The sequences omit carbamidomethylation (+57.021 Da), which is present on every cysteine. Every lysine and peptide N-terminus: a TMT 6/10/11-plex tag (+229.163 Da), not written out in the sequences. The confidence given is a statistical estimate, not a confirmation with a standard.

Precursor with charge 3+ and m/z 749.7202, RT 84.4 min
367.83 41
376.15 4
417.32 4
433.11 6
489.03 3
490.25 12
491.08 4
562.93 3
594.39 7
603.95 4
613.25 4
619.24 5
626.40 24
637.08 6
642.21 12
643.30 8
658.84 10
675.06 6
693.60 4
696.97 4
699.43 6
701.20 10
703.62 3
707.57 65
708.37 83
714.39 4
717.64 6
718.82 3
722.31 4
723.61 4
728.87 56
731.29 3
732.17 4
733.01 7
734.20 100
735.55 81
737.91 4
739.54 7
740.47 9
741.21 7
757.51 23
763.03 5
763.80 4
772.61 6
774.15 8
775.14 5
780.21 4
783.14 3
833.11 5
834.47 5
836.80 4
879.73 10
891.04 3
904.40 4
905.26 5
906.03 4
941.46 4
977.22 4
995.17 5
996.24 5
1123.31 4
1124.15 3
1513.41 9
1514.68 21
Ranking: {"TES[+79.9663]LPSAQQYVPFGGK": "favoured, 70%", "T[+79.9663]ESLPSAQQYVPFGGK": "outside chance, 25%"}
The fragments leave the site open.
Organism: Mus musculus
Fragment ions (top candidate): [(367.83, "y(5)²⁺"), (376.15, "y(1)"), (417.32, "y(6)²⁺"), (433.11, "y(2)"), (490.25, "y(3)"), (491.08, "y(3)+i"), (562.93, "y(8)²⁺"), (619.24, "y(4)-H2O"), (626.40, "b(9)²⁺"), (642.21, "b(4)-H3PO4"), (658.84, "b(10)-H3PO4²⁺"), (707.57, "b(10)²⁺"), (734.20, "y(5)"), (740.47, "b(4)"), (757.51, "b(11)²⁺"), (879.73, "b(13)²⁺"), (1123.31, "b(8)"), (1124.15, "b(8)+i"), (1513.41, "b(11)")]

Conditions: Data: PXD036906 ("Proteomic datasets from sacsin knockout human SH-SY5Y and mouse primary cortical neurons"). Organism of origin: Mus musculus. The digest was prepared with trypsin. Peptides were fragmented with CID. The fragment scans are low resolution (about ±0.5 m/z).